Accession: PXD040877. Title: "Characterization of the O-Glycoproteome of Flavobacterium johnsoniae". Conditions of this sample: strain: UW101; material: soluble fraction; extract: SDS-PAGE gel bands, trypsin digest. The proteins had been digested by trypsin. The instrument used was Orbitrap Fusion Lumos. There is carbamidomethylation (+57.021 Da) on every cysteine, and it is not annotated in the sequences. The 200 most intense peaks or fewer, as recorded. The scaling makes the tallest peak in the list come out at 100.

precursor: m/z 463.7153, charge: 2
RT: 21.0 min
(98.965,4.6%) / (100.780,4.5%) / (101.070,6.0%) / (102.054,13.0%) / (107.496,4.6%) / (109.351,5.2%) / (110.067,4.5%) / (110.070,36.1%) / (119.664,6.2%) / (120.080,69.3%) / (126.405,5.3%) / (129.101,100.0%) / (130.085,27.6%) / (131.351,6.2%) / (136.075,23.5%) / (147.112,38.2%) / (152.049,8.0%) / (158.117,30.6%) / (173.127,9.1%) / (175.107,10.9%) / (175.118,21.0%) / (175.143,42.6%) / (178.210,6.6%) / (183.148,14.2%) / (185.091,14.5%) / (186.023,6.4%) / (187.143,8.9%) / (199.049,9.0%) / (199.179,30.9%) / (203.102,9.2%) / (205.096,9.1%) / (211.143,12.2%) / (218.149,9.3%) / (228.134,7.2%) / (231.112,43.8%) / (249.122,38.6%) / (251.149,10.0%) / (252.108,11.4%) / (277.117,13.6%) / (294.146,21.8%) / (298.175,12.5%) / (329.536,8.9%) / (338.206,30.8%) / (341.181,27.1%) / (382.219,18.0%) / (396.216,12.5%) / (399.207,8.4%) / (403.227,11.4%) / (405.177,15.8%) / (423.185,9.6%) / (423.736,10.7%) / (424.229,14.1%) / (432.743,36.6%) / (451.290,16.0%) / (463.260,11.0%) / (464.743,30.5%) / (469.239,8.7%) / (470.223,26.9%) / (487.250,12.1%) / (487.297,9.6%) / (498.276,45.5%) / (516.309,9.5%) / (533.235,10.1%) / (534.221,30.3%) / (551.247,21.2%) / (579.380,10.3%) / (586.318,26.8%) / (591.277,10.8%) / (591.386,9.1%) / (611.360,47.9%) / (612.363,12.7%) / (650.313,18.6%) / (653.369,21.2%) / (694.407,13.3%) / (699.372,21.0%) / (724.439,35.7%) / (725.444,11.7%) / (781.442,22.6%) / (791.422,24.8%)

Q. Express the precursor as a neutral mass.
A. 925.416 Da. Working: subtract the proton mass 1.00728 from the m/z, then multiply by 2.

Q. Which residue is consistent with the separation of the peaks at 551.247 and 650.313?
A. The step is 99.066; valine (V) has residue mass 99.068 and matches it.

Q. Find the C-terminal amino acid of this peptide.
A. Lysine, written K.

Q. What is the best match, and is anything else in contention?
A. EFVQEM(+15.99)K (near certain)

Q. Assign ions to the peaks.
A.
ion	m/z
Q immonium	101.07
a1	102.05
F immonium	120.08
y1-H2O	129.10
y1-NH3	130.09
y1	147.11
a2	249.12
b2	277.12
y2	294.15
y3-H2O	405.18
y3	423.19
y4-CH4SO	487.25
y4-H2O	533.24
y4-NH3	534.22
y4	551.25
y5-CH4SO	586.32
y5	650.31
Probable second peptide in the scan: TTIIVSHR/2 at m/z 463.77, with y1 175.12, b2 203.10, y3 399.21, y4 498.28, y5 611.36, y6 724.44